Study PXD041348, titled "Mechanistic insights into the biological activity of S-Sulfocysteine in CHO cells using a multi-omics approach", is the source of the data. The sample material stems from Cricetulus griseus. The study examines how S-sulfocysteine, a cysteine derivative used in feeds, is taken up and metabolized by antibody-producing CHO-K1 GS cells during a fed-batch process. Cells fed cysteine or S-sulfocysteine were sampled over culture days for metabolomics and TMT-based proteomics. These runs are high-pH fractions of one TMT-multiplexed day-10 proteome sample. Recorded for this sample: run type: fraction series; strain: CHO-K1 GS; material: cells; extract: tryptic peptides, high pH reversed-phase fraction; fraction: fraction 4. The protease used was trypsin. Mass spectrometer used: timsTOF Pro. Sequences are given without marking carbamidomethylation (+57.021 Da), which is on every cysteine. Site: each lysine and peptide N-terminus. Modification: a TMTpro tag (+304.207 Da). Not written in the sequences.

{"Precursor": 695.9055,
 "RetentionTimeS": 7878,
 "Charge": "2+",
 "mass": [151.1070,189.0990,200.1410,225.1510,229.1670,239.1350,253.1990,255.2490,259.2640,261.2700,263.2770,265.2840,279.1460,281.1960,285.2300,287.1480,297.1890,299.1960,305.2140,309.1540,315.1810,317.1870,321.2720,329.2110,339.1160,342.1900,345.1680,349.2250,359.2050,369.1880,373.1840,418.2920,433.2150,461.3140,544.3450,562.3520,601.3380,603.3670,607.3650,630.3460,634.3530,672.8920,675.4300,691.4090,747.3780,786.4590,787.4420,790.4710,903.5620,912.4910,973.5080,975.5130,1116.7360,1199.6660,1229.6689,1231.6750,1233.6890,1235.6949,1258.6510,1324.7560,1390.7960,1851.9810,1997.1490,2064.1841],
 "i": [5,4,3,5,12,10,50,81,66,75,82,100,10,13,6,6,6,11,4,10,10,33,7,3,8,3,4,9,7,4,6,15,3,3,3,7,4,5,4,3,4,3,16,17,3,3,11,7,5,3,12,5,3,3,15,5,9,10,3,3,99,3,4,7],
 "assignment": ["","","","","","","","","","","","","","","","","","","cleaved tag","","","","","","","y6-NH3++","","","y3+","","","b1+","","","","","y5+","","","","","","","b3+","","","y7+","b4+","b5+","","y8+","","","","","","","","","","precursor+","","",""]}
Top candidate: IWSVLESPR
How sure: fairly confident
Mods: only the fixed ones | Chemical formula: C58[13C]7H104N14[15N]2O17 | Precursor mass error: +1.7 ppm | Cleavages seen: 6 of 8 | Measured neutral mass: 1389.796 Da